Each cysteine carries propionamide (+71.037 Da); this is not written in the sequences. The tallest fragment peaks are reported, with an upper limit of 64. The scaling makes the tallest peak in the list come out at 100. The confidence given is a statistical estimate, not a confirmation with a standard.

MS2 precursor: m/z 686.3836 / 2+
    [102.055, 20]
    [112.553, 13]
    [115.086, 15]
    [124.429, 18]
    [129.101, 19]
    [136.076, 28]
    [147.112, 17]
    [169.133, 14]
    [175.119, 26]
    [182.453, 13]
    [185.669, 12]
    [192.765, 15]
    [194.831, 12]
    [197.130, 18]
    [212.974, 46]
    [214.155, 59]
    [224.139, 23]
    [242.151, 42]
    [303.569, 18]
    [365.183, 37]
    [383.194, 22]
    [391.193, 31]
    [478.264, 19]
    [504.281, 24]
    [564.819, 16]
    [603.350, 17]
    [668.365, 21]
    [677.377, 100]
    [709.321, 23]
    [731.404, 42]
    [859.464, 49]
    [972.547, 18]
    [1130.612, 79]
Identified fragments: y(1) 175.119 | y(3) 391.193 | y(4) 504.281 | y(5) 603.350 | y(6) 731.404 | y(7) 859.464 | y(8) 972.547 | y(10) 1130.612 | b(2) 242.151 | y(8)-NH3²⁺ 478.264 | b(2)-H2O 224.139 | b(4)-NH3 383.194 | a(2) 214.155 | p-H2O²⁺ 677.377 | imm(E) 102.055
Match: QLGTIQQVISER 99%
Mods: none
Calculated mass: 1370.7518 Da
Intensity explained: 62%
Bonds covered: 8 of 11
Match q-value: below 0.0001
Source protein: Collagen alpha-3(VI) chain (COL6A3, E1BB91)
Position in protein: 1192-1203
Stretches of unproven order: Q1-L2, G3-T4, S10-E11

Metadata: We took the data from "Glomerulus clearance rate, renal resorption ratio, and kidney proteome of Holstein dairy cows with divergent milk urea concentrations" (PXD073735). Derived from Bos taurus. Recorded for this sample: strain: German Holstein; material: kidney cortex and medulla; medium: total mixed ration, 15% crude protein. Proteins were subjected to digestion with trypsin. The instrument was Q Exactive HF.